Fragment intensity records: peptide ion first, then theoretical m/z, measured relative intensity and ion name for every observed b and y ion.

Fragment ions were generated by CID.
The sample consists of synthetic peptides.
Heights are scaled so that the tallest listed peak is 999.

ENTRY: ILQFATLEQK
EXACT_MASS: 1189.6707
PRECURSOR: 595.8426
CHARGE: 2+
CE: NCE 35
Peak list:
1. [227.175, 210] <b2>
2. [275.171, 80] <y2>
3. [355.234, 330] <b3>
4. [404.214, 310] <y3>
5. [482.759, 719] <y8 2+>
6. [502.302, 210] <b4>
7. [517.298, 280] <y4>
8. [539.301, 120] <y9 2+>
9. [573.340, 260] <b5>
10. [618.346, 470] <y5>
11. [674.387, 120] <b6>
12. [689.383, 460] <y6>
13. [787.471, 170] <b7>
14. [836.451, 999] <y7>
15. [916.514, 110] <b8>
16. [964.510, 749] <y8>
17. [1044.572, 110] <b9>
18. [1077.594, 40] <y9>
//

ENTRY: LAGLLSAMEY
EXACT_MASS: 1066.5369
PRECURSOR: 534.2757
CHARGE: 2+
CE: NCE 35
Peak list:
1. [182.081, 562] <y1>
2. [185.128, 16] <b2>
3. [242.150, 47] <b3>
4. [311.124, 203] <y2>
5. [355.234, 125] <b4>
6. [442.164, 328] <y3>
7. [468.318, 608] <b5>
8. [513.201, 593] <y4>
9. [555.350, 343] <b6>
10. [600.233, 640] <y5>
11. [626.387, 203] <b7>
12. [713.317, 140] <y6>
13. [757.428, 359] <b8>
14. [826.401, 31] <y7>
15. [883.423, 31] <y8>
16. [886.470, 999] <b9>
//

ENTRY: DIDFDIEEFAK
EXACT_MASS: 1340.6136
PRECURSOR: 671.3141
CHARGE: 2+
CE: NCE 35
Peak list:
1. [218.150, 30] <y2>
2. [229.118, 170] <b2>
3. [344.145, 240] <b3>
4. [365.218, 90] <y3>
5. [426.211, 10] <y7 2+>
6. [491.214, 130] <b4>
7. [494.261, 180] <y4>
8. [499.745, 20] <y8 2+>
9. [557.259, 100] <y9 2+>
10. [606.241, 220] <b5>
11. [613.801, 140] <y10 2+>
12. [623.304, 340] <y5>
13. [719.325, 180] <b6>
14. [736.388, 240] <y6>
15. [848.367, 140] <b7>
16. [851.415, 589] <y7>
17. [977.410, 80] <b8>
18. [998.483, 340] <y8>
19. [1113.510, 999] <y9>
20. [1124.478, 70] <b9>
21. [1195.515, 110] <b10>
//

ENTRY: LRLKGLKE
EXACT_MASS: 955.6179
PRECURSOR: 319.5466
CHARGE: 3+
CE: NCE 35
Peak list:
1. [148.060, 220] <y1>
2. [195.123, 50] <y3 2+>
3. [223.634, 80] <y4 2+>
4. [256.189, 230] <b4 2+>
5. [270.192, 310] <b2>
6. [276.155, 340] <y2>
7. [284.700, 90] <b5 2+>
8. [287.682, 60] <y5 2+>
9. [341.242, 90] <b6 2+>
10. [344.224, 50] <y6 2+>
11. [383.277, 270] <b3>
12. [389.239, 70] <y3>
13. [405.290, 999] <b7 2+>
14. [422.274, 150] <y7 2+>
15. [446.261, 549] <y4>
16. [511.371, 190] <b4>
17. [568.393, 10] <b5>
18. [681.477, 60] <b6>
//

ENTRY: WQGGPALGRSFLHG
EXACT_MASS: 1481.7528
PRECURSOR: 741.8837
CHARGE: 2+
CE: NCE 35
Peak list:
1. [213.098, 40] <y2>
2. [315.145, 50] <b2>
3. [326.182, 30] <y3>
4. [372.167, 20] <b3>
5. [429.188, 10] <b4>
6. [473.251, 10] <y4>
7. [527.793, 40] <y10 2+>
8. [556.304, 50] <y11 2+>
9. [560.283, 40] <y5>
10. [579.296, 30] <b11 2+>
11. [584.815, 340] <y12 2+>
12. [597.278, 40] <b6>
13. [635.838, 60] <b12 2+>
14. [648.844, 190] <y13 2+>
15. [704.368, 999] <b13 2+>
16. [710.362, 200] <b7>
17. [716.384, 50] <y6>
18. [767.383, 10] <b8>
19. [773.405, 370] <y7>
20. [886.489, 120] <y8>
21. [923.485, 60] <b9>
22. [957.526, 50] <y9>
23. [1010.517, 40] <b10>
24. [1054.579, 250] <y10>
25. [1111.601, 110] <y11>
26. [1157.585, 120] <b11>
27. [1168.622, 579] <y12>
28. [1270.669, 599] <b12>
29. [1296.681, 20] <y13>
//

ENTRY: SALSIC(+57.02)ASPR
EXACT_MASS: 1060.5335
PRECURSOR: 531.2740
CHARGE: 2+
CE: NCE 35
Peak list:
1. [159.076, 20] <b2>
2. [175.119, 40] <y1>
3. [272.160, 579] <b3>
4. [359.204, 659] <y3>
5. [430.241, 230] <y4>
6. [452.239, 999] <y8 2+>
7. [472.277, 200] <b5>
8. [487.758, 20] <y9 2+>
9. [590.271, 829] <y5>
10. [632.307, 110] <b6>
11. [703.344, 529] <b7>
12. [790.376, 889] <b8>
13. [887.429, 20] <b9>
14. [903.472, 120] <y8>
//

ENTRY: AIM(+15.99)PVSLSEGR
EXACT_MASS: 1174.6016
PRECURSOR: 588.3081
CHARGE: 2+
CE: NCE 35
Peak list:
1. [185.128, 20] <b2>
2. [232.140, 10] <y2>
3. [332.164, 320] <b3>
4. [361.183, 10] <y3>
5. [448.215, 60] <y4>
6. [496.247, 999] <y9 2+>
7. [528.285, 70] <b5>
8. [552.790, 20] <y10 2+>
9. [561.299, 50] <y5>
10. [615.317, 20] <b6>
11. [648.331, 140] <y6>
12. [728.401, 40] <b7>
13. [747.400, 20] <y7>
14. [815.433, 20] <b8>
15. [844.452, 979] <y8>
16. [991.488, 90] <y9>
//

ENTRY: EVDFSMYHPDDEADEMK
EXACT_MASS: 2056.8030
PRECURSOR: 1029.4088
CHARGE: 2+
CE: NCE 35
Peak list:
1. [344.145, 20] <b3>
2. [407.196, 40] <y3>
3. [491.214, 20] <b4>
4. [522.223, 50] <y4>
5. [578.246, 20] <b5>
6. [593.260, 60] <y5>
7. [675.269, 30] <y11 2+>
8. [709.286, 30] <b6>
9. [722.303, 180] <y6>
10. [733.282, 20] <b12 2+>
11. [740.790, 30] <y12 2+>
12. [784.306, 30] <y13 2+>
13. [826.315, 30] <b14 2+>
14. [837.329, 140] <y7>
15. [857.840, 420] <y14 2+>
16. [872.349, 60] <b7>
17. [890.836, 40] <b15 2+>
18. [915.353, 160] <y15 2+>
19. [952.356, 60] <y8>
20. [964.888, 80] <y16 2+>
21. [1009.408, 490] <b8>
22. [1049.409, 999] <y9>
23. [1106.461, 10] <b9>
24. [1186.468, 410] <y10>
25. [1221.488, 30] <b10>
26. [1336.515, 120] <b11>
27. [1349.531, 280] <y11>
28. [1465.558, 30] <b12>
29. [1480.572, 60] <y12>
30. [1536.595, 20] <b13>
31. [1567.604, 60] <y13>
32. [1651.622, 100] <b14>
33. [1780.664, 110] <b15>
34. [1829.699, 10] <y15>
35. [1911.705, 30] <b16>
//

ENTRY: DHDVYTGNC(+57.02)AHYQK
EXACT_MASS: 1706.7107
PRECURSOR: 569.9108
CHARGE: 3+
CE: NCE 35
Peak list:
1. [253.093, 264] <b2>
2. [275.171, 59] <y2>
3. [288.150, 44] <y4 2+>
4. [323.669, 29] <y5 2+>
5. [368.120, 176] <b3>
6. [403.684, 88] <y6 2+>
7. [438.235, 235] <y3>
8. [451.686, 29] <b8 2+>
9. [460.706, 73] <y7 2+>
10. [467.188, 162] <b4>
11. [489.217, 103] <y8 2+>
12. [531.701, 543] <b9 2+>
13. [539.740, 382] <y9 2+>
14. [575.294, 59] <y4>
15. [621.272, 411] <y10 2+>
16. [630.252, 103] <b5>
17. [635.749, 162] <b11 2+>
18. [646.331, 147] <y5>
19. [670.806, 338] <y11 2+>
20. [717.281, 73] <b12 2+>
21. [728.320, 999] <y12 2+>
22. [731.299, 132] <b6>
23. [781.310, 382] <b13 2+>
24. [788.321, 73] <b7>
25. [806.361, 118] <y6>
26. [902.364, 44] <b8>
27. [920.404, 29] <y7>
28. [977.426, 44] <y8>
29. [1078.474, 44] <y9>
30. [1133.432, 15] <b10>
//

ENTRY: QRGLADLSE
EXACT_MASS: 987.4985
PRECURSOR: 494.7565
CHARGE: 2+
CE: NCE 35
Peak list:
1. [148.060, 160] <y1>
2. [228.140, 20] <b4 2+>
3. [235.092, 699] <y2>
4. [285.167, 50] <b2>
5. [348.177, 170] <y3>
6. [377.714, 160] <b7 2+>
7. [421.230, 689] <b8 2+>
8. [430.727, 30] <y8 2+>
9. [455.272, 130] <b4>
10. [463.203, 280] <y4>
11. [526.310, 230] <b5>
12. [534.241, 60] <y5>
13. [641.337, 240] <b6>
14. [704.346, 50] <y7>
15. [754.421, 999] <b7>
16. [841.453, 430] <b8>
17. [860.447, 10] <y8>
//

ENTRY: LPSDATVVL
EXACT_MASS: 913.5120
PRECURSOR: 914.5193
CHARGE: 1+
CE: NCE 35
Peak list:
1. [413.203, 101] <b4>
2. [484.240, 191] <b5>
3. [502.324, 11] <y5>
4. [585.288, 157] <b6>
5. [684.356, 999] <b7>
6. [783.425, 932] <b8>
7. [801.435, 67] <y8>
//

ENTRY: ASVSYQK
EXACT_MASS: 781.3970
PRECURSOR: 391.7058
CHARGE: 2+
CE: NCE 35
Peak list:
1. [147.113, 60] <y1>
2. [159.076, 270] <b2>
3. [258.145, 70] <b3>
4. [275.171, 30] <y2>
5. [312.671, 290] <y5 2+>
6. [345.177, 100] <b4>
7. [356.187, 50] <y6 2+>
8. [438.235, 150] <y3>
9. [508.240, 30] <b5>
10. [525.267, 909] <y4>
11. [624.335, 999] <y5>
12. [636.299, 60] <b6>
13. [711.367, 110] <y6>
//

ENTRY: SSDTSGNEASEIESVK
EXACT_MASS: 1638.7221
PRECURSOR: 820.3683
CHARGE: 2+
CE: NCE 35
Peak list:
1. [246.181, 30] <y2>
2. [290.098, 20] <b3>
3. [333.213, 240] <y3>
4. [391.146, 140] <b4>
5. [462.256, 410] <y4>
6. [478.178, 100] <b5>
7. [535.199, 50] <b6>
8. [575.340, 370] <y5>
9. [625.299, 30] <y12 2+>
10. [649.242, 100] <b7>
11. [675.823, 210] <y13 2+>
12. [704.383, 280] <y6>
13. [733.336, 220] <y14 2+>
14. [776.852, 40] <y15 2+>
15. [778.285, 280] <b8>
16. [791.415, 859] <y7>
17. [849.322, 180] <b9>
18. [862.452, 999] <y8>
19. [936.354, 60] <b10>
20. [991.494, 450] <y9>
21. [1065.397, 110] <b11>
22. [1105.537, 280] <y10>
23. [1162.559, 719] <y11>
24. [1178.481, 200] <b12>
25. [1249.591, 519] <y12>
26. [1307.523, 190] <b13>
27. [1350.638, 80] <y13>
28. [1394.555, 40] <b14>
29. [1465.665, 20] <y14>
30. [1493.624, 130] <b15>
//

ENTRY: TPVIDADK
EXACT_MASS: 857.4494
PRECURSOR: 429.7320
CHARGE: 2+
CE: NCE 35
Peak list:
1. [147.113, 30] <y1>
2. [199.108, 110] <b2>
3. [262.140, 10] <y2>
4. [298.176, 110] <b3>
5. [330.682, 70] <y6 2+>
6. [333.177, 130] <y3>
7. [379.208, 999] <y7 2+>
8. [411.260, 160] <b4>
9. [448.204, 180] <y4>
10. [526.287, 90] <b5>
11. [561.288, 330] <y5>
12. [660.356, 460] <y6>
13. [712.351, 70] <b7>
14. [757.409, 70] <y7>
//